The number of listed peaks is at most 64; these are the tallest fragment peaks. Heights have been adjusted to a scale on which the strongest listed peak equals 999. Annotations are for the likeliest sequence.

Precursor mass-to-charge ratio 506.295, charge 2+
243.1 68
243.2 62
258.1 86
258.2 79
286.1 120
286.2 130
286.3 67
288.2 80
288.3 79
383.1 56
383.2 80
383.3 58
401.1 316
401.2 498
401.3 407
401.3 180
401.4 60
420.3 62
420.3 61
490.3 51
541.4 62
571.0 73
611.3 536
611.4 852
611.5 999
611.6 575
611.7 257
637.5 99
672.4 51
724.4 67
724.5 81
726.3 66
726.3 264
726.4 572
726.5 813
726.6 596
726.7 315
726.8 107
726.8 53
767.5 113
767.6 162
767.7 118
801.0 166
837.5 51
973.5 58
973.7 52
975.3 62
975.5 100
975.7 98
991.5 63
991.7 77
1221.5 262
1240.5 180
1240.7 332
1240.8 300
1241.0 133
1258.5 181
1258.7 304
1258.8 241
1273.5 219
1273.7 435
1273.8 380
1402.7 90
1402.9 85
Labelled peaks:
288.2,y2+
401.3,y3+
611.5,y5+
726.5,y6+
420.3,y7++
286.2,b3+
724.5,b7+
837.5,b8+
383.2,b4-H2O+
258.2,a3+
Best hit: DGLDPIILR, very strong, 99%
Modifications: none | Chemical formula: C45H78N12O14 | Explained intensity: 19% | Bond coverage: 6 of 8 | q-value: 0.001 | Precursor neutral mass: 1010.575 Da | Cleavage: one end was not made by the enzyme | Order not shown by the fragments: D1-G2, P5-I6

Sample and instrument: The study's record names Mycoplasmoides genitalium G37 and Mycoplasma mycoides subsp. capri str. GM12. Experimental condition: strain: JCVI-Syn3A; material: membrane-enriched cell fraction; genotype: synthetic minimal genome; medium: SP4 medium with 3 mg/mL maltose; time: stationary phase; extract: trypsin/Lys-C digest, C18 cleanup. The sample was digested using trypsin. Instrument of acquisition: LTQ Orbitrap Velos Pro. Low-resolution MS/MS; allow 0.5 m/z on fragment masses.